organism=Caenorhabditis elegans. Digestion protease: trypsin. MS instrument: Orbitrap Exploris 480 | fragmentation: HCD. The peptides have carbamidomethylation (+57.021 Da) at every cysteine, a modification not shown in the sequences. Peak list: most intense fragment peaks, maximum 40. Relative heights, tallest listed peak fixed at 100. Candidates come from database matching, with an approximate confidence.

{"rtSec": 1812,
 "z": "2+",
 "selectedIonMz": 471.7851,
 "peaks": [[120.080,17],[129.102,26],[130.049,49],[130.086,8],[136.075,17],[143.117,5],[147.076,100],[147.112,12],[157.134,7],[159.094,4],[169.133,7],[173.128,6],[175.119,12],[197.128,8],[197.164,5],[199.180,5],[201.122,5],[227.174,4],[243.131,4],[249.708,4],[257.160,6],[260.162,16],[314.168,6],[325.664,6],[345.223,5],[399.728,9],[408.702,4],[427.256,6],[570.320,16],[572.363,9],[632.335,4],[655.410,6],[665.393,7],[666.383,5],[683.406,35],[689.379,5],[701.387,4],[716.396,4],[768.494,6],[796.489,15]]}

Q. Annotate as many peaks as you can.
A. {"147.076": "y1", "260.162": "y2", "257.160": "b2", "570.320": "b5", "683.406": "b6", "796.489": "b7", "130.049": "y1-17", "243.131": "y2-17", "427.256": "y4-17", "665.393": "b6-18", "666.383": "b6-17", "655.410": "a6", "768.494": "a7", "199.180": "LI-28 internal", "227.174": "LI internal", "314.168": "IEA internal"}

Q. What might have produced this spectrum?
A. KQIEALIQ
ID confidence: confident
Lower-ranked matches: none close

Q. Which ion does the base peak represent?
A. At m/z 147.076: y1, corresponding to the last residue (Q), charge 1+.

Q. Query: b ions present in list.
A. b2, b5, b6 and b7.

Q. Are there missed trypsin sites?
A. 1; cleavage was missed after K1.